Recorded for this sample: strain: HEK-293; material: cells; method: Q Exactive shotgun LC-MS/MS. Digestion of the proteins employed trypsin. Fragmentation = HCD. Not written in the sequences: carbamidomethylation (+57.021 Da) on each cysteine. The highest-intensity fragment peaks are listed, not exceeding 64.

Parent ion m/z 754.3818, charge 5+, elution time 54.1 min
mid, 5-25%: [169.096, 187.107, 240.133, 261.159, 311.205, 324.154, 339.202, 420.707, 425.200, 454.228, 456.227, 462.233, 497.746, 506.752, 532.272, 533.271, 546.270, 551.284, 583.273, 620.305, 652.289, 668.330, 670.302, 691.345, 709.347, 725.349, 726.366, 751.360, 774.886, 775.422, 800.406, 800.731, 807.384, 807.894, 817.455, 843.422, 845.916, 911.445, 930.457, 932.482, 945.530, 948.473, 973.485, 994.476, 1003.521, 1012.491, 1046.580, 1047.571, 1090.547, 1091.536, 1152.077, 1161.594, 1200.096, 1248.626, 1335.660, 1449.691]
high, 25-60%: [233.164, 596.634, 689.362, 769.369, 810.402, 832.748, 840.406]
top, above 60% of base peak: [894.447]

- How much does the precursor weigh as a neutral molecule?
  By the relation M = (m/z − 1.00728) × 5, M is 3766.873 Da.

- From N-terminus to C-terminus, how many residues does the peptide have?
  39 amino acid residues.

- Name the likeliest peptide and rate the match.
  IFPPETSASVAATPPPSTASAPAAVNSSASADKPLSNMK
How sure: 99%
Could also be: -

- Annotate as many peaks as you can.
  689.362 (y6), 817.455 (y7), 932.482 (y8), 1003.521 (y9), 1090.547 (y10), 1161.594 (y11), 1248.626 (y12), 1335.660 (y13), 668.330 (y13 2+), 1449.691 (y14), 725.349 (y14 2+), 774.886 (y15 2+), 810.402 (y16 2+), 845.916 (y17 2+), 894.447 (y18 2+), 596.634 (y18 3+), 620.305 (y19 3+), 973.485 (y20 2+), 1200.096 (y25 2+), 800.406 (y25 3+), 832.748 (y26 3+), 261.159 (b2), 843.422 (b8), 930.457 (b9), 233.164 (a2), 169.096 (AP internal), 187.107 (SV internal), 240.133 (APA internal), 324.154 (PPE internal), 339.202 (PAAV internal), 425.200 (PPET internal), 454.228 (PPSTA internal), 551.284 (PPPSTA internal), 583.273 (PPETSA internal)

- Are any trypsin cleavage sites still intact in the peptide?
  Missed sites: 0.

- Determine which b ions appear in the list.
  b2, b8 and b9.

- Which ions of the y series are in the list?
  y6, y7, y8, y9, y10, y11, y12, y13, y14, y15, y16, y17, y18, y19, y20, y25 and y26.